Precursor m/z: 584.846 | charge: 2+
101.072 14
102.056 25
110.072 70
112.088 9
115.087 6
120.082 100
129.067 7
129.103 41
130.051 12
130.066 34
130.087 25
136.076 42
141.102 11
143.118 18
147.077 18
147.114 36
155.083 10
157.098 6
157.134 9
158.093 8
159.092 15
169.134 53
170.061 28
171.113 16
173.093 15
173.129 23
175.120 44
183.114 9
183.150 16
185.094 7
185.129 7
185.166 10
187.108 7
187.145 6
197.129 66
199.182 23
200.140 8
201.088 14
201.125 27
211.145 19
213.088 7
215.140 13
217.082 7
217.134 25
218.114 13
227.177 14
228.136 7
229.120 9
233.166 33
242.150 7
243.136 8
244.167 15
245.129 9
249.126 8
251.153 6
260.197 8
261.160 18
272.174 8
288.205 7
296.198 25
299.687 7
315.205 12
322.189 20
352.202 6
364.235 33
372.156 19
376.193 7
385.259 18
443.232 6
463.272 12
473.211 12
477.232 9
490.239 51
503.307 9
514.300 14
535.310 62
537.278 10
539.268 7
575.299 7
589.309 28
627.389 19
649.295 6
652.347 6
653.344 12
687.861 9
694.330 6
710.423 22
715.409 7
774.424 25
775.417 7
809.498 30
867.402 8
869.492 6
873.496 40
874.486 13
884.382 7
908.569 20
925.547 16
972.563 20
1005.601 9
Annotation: 175.120 y1+ +R, 288.205 y2+ +I, 385.259 y3+ +P, 514.300 y4+ +E, 627.389 y5+ +L, 774.424 y6+ +M[+15.9949], 873.496 y7+ +V, 972.563 y8+ +V, 535.310 y9++ +P, 197.129 b2+ +VP, 296.198 b3+ +V, 158.093 y1-NH3+, 710.423 y6-CH4SO+, 809.498 y7-CH4SO+, 169.134 a2+, 443.232 internal PVVM[+15.9949], 102.056 immonium E, 112.088 immonium R-NH3
Sequence: VPVVM[+15.9949]LEPIR
Probability correct: 99%
Molecular formula: C53H93N13O14S
Matched intensity: 27%
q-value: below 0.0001
Protein: Transcription intermediary factor 1-alpha (TRIM24, O15164)
Residues: 712-721
Organism: Homo sapiens

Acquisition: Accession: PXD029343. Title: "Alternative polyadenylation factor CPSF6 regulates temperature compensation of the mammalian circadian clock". Species of origin: Homo sapiens. Experimental condition: strain: U-2 OS; material: cells. Proteins were proteolysed with trypsin. MS instrument: Q Exactive HF | fragmentation: HCD.